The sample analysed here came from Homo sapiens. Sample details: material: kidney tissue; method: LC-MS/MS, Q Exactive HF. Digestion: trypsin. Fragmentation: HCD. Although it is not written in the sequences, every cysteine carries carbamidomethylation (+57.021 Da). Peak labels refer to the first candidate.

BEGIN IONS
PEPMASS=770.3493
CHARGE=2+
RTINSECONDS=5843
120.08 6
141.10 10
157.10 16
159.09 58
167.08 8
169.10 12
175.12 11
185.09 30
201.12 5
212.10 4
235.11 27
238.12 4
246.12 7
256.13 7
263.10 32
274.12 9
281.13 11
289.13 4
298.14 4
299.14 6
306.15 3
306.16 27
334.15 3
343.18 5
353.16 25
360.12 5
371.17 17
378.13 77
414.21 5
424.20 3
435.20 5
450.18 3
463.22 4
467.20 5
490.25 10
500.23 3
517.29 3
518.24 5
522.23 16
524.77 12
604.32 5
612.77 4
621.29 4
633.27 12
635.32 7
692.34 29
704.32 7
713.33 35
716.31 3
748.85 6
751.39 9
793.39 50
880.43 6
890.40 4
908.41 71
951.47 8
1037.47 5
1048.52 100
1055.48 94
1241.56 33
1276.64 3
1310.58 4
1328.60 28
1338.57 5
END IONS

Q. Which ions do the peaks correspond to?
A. 175.12 y1 +R; 306.16 y2 +M; 435.20 y3 +E; 522.23 y4 +S; 635.32 y5 +L; 692.34 y6 +G; 793.39 y7 +T; 908.41 y8 +D; 1055.48 y9 +F; 1241.56 y10 +W; 621.29 y10^2; 1328.60 y11 +S; 713.33 y12^2 +P; 212.10 b2 +(carb)-AP; 299.14 b3 +S; 289.13 y2-NH3; 890.40 y8-H2O; 1037.47 y9-H2O; 612.77 y10-NH3^2; 1310.58 y11-H2O; 704.32 y12-H2O^2; 281.13 b3-H2O; 467.20 b4-H2O; 157.10 PS-CO internal; 167.08 PS-H2O internal; 185.09 PS internal; 201.12 LS internal; 246.12 SW-CO internal; 274.12 SW internal; 334.15 WF internal; 353.16 PSW-H2O internal; 371.17 PSW internal; 518.24 PSWF internal; 633.27 PSWFD internal; 120.08 Imm-F; 159.09 Imm-W

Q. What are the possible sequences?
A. (carb)-APSWFDTGLSEMR
Probability: 99%
Other candidates: none close
Likely interfering peptide: DFDIPAEFSGVWR, 2+, precursor 769.87. Ions: 263.10 b2; 378.13 b3; 517.29 y4; 604.32 y5; 751.39 y6; 880.43 y7; 951.47 y8; 1048.52 y9; 1276.64 y11